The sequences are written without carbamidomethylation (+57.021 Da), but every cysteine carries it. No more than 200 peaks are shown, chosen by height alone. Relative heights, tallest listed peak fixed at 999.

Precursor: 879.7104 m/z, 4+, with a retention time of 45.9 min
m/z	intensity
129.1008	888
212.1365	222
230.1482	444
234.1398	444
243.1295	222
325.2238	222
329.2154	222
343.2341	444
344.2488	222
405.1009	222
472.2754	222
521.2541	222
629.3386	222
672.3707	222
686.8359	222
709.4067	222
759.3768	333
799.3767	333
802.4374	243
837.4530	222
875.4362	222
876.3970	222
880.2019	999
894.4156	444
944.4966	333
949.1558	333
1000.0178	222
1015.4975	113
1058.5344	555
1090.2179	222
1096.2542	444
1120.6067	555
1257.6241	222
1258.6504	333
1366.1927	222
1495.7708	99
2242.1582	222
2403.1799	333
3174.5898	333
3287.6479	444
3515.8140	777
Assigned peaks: y1-H2O at 129.1008, b2-H2O at 212.1365, b2 at 230.1482, b3-H2O at 325.2238, int. LSK at 329.2154, b3 at 343.2341, b4 at 472.2754, y5 at 521.2541, y18+++ at 629.3386, y13++ at 686.8359, b13++ at 759.3768, p-NH3++++ at 875.4362, y9-H2O at 876.3970, y9 at 894.4156, y29+++ at 1058.5344, y11 at 1120.6067, y12 at 1257.6241, y23++ at 1258.6504, y25++ at 1366.1927, b20-NH3 at 2242.1582, y22 at 2403.1799, p at 3515.8140
Best match: TKIEAELSKICEDILSVLTDHLISSAQTGESK
Chance of being right: 0.90
Chemical formula: C150H255N39O55S | Calculated monoisotopic mass: 3514.8076 Da | Share of listed intensity explained: 57% | Bonds covered: 13 of 31 | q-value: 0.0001 | Neutral mass: 3514.812 Da | Order not fixed by the main ion series: T1-K2, A5-L7, S8-K9, C11-D13, L15-T19, S24-Q27, T28-K32

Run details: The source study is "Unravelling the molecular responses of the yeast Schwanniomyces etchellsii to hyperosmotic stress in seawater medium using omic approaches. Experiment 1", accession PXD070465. Sample details: organism: Schwanniomyces etchellsii; strain: CECT 11406; material: yeast cells. Cleavage enzyme: trypsin. The peptides were measured on TripleTOF 6600+.